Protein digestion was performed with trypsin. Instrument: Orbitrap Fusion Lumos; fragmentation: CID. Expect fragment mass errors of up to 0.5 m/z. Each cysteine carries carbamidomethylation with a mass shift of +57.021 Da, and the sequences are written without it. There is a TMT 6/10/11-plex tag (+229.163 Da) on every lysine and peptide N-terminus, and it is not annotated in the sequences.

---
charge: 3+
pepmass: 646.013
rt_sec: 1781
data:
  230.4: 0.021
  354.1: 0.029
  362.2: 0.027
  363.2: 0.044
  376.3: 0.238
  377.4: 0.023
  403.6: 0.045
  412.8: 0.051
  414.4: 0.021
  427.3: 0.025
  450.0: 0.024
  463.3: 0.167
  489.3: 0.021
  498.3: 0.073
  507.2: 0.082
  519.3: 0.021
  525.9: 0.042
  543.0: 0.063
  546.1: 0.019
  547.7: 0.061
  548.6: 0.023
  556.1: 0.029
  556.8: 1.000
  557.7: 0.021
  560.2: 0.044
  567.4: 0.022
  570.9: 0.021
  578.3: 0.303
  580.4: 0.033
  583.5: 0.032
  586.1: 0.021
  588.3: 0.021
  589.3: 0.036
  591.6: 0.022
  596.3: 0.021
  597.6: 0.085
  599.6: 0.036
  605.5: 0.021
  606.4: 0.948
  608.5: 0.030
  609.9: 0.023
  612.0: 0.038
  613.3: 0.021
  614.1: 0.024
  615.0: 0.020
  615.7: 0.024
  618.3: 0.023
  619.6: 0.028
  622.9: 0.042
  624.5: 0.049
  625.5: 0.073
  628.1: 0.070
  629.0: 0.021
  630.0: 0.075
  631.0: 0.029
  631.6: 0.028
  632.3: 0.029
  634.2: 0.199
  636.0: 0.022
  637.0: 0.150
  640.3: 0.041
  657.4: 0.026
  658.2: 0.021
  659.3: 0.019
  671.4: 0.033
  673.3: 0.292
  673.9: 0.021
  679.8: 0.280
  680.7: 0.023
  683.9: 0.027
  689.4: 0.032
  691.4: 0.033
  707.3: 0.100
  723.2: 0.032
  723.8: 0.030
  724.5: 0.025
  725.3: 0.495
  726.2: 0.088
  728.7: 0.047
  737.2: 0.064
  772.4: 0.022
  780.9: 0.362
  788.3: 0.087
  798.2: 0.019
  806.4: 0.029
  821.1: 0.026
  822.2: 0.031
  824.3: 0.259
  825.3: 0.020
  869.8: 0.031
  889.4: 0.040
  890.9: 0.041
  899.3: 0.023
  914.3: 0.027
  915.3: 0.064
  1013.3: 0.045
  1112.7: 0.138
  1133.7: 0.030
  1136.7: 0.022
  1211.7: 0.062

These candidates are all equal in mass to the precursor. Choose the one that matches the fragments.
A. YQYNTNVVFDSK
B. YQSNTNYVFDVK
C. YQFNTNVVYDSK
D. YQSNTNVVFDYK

A, which is YQYNTNVVFDSK. Matched b and y ions: 15 for A, 5 for B, 4 for C and 4 for D.

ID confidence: confident
Ions assigned: 376.3: y(1); 377.4: y(1) isotope; 463.3: y(2); 507.2: b(6)^2; 556.8: b(7)^2; 578.3: y(3); 597.6: b(8)-18^2; 606.4: b(8)^2; 679.8: b(9)^2; 707.3: y(4)-18; 725.3: y(4); 726.2: y(4) isotope; 780.9: b(11)^2; 798.2: b(4); 824.3: y(5); 825.3: y(5) isotope; 1112.7: b(7); 1211.7: b(8)